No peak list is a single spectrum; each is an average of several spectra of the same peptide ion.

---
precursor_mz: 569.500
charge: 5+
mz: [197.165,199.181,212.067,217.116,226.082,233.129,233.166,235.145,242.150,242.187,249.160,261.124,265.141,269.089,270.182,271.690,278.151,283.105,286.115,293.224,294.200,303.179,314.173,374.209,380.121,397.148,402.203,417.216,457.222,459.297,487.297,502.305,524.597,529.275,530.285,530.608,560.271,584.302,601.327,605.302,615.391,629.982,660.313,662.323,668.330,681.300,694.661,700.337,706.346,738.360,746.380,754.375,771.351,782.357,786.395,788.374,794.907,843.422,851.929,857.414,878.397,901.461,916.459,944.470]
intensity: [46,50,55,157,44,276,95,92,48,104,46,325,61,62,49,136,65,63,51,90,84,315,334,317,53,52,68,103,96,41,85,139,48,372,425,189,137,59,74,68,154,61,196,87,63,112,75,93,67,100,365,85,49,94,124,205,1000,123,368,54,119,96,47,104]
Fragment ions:
  233.129 int PY-28
  242.150 int LQ
  242.187 b2
  261.124 int PY
  265.141 y4^2+
  286.115 int NNG
  303.179 y2
  374.209 int PYL
  487.297 int PYLL
  502.305 b4
  529.275 y4
  615.391 b5
  629.982 y16^3+
  660.313 y5
  746.380 y12^2+
  771.351 y6-17
  786.395 y13-17^2+
  788.374 y6
  794.907 y13^2+
  843.422 y14-17^2+
  851.929 y14^2+
  901.461 y7
  944.470 y16^2+
Top candidate: IKPYLLNNGQNPPAREHLQMPEQR
Certainty: very strong
Modified residues: none; Theoretical neutral mass: 2842.4661 Da; Backbone bonds with an ion: 12 of 23; Protein: Succinate dehydrogenase iron-sulfur subunit (sdhB, P07014); Taxon: Escherichia coli; Residues whose order the peaks leave open: I1-K2, P3-Y4, L6-N8, G9-Q10, P13-H17, P21-E22, Q23-R24

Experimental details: Organism of origin: Escherichia coli. Fragmentation = HCD.